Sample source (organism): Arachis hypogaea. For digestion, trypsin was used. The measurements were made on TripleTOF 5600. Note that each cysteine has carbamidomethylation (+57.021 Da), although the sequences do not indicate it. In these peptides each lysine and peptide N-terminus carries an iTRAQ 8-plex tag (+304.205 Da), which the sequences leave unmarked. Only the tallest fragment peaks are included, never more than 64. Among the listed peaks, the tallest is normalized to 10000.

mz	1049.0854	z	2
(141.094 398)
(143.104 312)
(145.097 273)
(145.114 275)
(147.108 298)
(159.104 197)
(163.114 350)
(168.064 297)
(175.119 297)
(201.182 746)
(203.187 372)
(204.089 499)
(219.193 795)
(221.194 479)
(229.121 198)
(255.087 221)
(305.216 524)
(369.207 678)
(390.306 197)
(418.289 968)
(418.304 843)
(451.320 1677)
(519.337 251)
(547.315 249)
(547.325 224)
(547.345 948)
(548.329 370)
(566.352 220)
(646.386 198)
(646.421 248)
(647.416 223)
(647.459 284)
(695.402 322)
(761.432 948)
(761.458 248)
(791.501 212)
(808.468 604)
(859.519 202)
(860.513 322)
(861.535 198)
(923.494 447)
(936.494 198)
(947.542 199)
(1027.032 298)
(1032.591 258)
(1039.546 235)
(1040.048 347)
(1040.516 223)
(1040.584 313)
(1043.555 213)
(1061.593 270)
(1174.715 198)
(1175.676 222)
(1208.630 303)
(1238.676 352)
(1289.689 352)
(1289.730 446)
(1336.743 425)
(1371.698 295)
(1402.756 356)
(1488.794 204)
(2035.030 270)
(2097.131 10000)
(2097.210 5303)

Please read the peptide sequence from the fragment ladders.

With m/z 1049.0854 and charge 2+, the precursor has a neutral mass of 2096.156 Da.

The y series goes from the C-terminus, and its starting value is water plus a proton (19.018):
y1 451.320: +432.302 = K(+304.21)
y2 566.352: +115.032 = D
y3 695.402: +129.050 = E
y4 808.468: +113.066 = L/I
y5 923.494: +115.026 = D
Subtracting the last y ion from MH+: 1173.67 = unidentified residues

Starting from a proton (1.007), the b series reads from the N-terminus:
b1 418.304: +417.297 = L/I with the terminal +304.21
b2 547.345: +129.041 = E
b3 646.421: +99.076 = V
b4 761.432: +115.011 = D
b5 860.513: +99.081 = V
b6 947.542: +87.029 = S
b7 1061.593: +114.051 = N
b9 1289.689: +228.096 = possibly D + L/I, or E + V, or M + P, or N + N (order not shown)
b10 1402.756: +113.067 = L/I
Step from the final b ion to the whole peptide (MH+ - H2O): 676.40 = unidentified residues

Given the precursor mass, the b ion at 1061.593 and the y ion at 923.494 break bonds that are 113.08 apart: L/I

The peptide that matches is IEVDVSNLDIEDK, with a calculated mass of 2096.146 Da. Caveat: nothing in these steps tells L from I.

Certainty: 0.99
Ion assignments: 451.320 = y1, 566.352 = y2, 695.402 = y3, 808.468 = y4, 923.494 = y5, 1336.743 = y9, 418.304 = b1, 547.345 = b2, 646.421 = b3, 761.432 = b4, 860.513 = b5, 947.542 = b6, 1061.593 = b7, 1289.689 = b9, 1402.756 = b10, 548.329 = y2-H2O, 1043.555 = b7-H2O, 390.306 = a1, 519.337 = a2, 1040.584 = parent-NH3^2+, 305.216 = tag ion